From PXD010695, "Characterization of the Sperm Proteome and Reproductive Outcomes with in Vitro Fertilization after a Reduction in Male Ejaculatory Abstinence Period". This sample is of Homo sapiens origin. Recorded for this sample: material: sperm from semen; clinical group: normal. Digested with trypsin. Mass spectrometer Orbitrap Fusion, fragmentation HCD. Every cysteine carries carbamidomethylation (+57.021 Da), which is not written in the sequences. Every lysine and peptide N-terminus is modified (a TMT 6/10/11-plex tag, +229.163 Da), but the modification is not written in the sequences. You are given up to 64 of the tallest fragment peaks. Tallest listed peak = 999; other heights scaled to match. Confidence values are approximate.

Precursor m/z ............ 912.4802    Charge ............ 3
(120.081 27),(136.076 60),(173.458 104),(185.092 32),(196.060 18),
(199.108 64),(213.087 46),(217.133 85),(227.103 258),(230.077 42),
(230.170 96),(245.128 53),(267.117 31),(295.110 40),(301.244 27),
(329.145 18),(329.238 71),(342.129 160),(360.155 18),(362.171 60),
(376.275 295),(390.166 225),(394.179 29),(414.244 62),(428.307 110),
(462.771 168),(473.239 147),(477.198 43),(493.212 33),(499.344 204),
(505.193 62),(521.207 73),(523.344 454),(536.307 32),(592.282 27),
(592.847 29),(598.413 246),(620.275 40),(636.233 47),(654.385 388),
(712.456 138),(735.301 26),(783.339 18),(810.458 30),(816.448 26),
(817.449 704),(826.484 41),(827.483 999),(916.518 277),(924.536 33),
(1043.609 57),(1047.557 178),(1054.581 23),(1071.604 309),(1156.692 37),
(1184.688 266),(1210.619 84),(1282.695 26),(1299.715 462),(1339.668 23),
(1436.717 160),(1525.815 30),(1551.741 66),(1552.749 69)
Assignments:
ion	m/z
y1	376.275
y2	523.344
y3	654.385
y4	817.449
y5	916.518
y6	1047.557
y7	1210.619
y8	1339.668
y9	1436.717
y10	1551.741
b1	329.238
b2	428.307
b3	499.344
b4	598.413
b5	712.456
b6	827.483
b7	924.536
b8	1071.604
b9	1184.688
b10	1299.715
b12	1525.815
b6-NH3	810.458
b8-NH3	1054.581
b10-NH3	1282.695
a1	301.244
a8	1043.609
a9	1156.692
internal DP-CO	185.092
internal PE-CO	199.108
internal DP	213.087
internal PF-CO	217.133
internal PE	227.103
internal ND	230.077
internal PF	245.128
internal YM-CO	267.117
internal YM	295.110
internal VND	329.145
internal DPE	342.129
internal DPF	360.155
internal PEY	390.166
internal YMV	394.179
internal DPFI	473.239
internal DPEY	505.193
internal PEYM	521.207
internal PEYMV	620.275
internal PEYMVY	783.339
Imm-F	120.081
Imm-Y	136.076
tag ion	230.170
y10 M+1	1552.749
Assignment: VVAVNDPFIDPEYMVYMFK
Certainty: 99%
Molecular formula: C124[13C]8H197N23[15N]2O33S2; Bond coverage: 18 of 18; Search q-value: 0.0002; Source protein: Glyceraldehyde-3-phosphate dehydrogenase, testis-specific (GAPDHS, O14556); Position in protein: 101-119; Organism: Homo sapiens; Precursor neutral mass: 2734.419 Da; Order not fixed by the main ion series: none